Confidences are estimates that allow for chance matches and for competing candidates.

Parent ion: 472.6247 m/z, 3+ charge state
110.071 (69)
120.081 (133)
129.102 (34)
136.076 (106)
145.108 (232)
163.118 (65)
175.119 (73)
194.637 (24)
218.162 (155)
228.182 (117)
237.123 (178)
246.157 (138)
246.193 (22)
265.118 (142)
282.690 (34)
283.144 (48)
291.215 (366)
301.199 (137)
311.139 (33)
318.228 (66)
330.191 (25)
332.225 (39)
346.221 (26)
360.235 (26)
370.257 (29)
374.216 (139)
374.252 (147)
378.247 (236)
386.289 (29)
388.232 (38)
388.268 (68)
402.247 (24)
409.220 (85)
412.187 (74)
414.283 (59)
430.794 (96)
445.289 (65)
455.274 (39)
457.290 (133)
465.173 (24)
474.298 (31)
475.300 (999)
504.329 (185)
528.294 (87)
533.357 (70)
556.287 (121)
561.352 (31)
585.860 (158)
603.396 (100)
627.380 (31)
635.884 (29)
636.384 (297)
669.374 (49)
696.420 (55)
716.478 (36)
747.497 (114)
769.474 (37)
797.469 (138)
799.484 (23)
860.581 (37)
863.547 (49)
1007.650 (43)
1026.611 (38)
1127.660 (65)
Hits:
- [iTRAQ4plex]-TYFLK[iTRAQ4plex]PSK[iTRAQ4plex] (99%)
Molecular formula: C60[13C]9H110N13[15N]3O15; Calculated monoisotopic mass: 1414.8550 Da; Precursor error: -1.9 ppm; Explained intensity: 61%; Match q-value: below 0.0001
Peak labels: 120.081 -> imm(F), 136.076 -> imm(Y), 145.108 -> whole tag, 218.162 -> a1, 246.157 -> b1, 283.144 -> internal YF-CO, 291.215 -> y1, 311.139 -> internal YF, 360.235 -> y2-H2O, 370.257 -> internal K[iTRAQ4plex]P, 374.252 -> y4²⁺, 378.247 -> y2, 386.289 -> internal LK[iTRAQ4plex], 409.220 -> b2, 430.794 -> y5²⁺, 457.290 -> y3-H2O, 475.300 -> y3, 504.329 -> y6²⁺, 528.294 -> a3, 533.357 -> internal FLK[iTRAQ4plex], 556.287 -> b3, 585.860 -> y7²⁺, 669.374 -> b4, 696.420 -> internal YFLK[iTRAQ4plex], 747.497 -> y4, 860.581 -> y5, 1007.650 -> y6

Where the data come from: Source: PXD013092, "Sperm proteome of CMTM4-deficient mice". The sample comes from Mus musculus. Sample details: material: sperm; itraq mix: Cmtm4 knockout and wild type. Enzyme used for proteolysis: trypsin. Acquisition instrument: Q Exactive.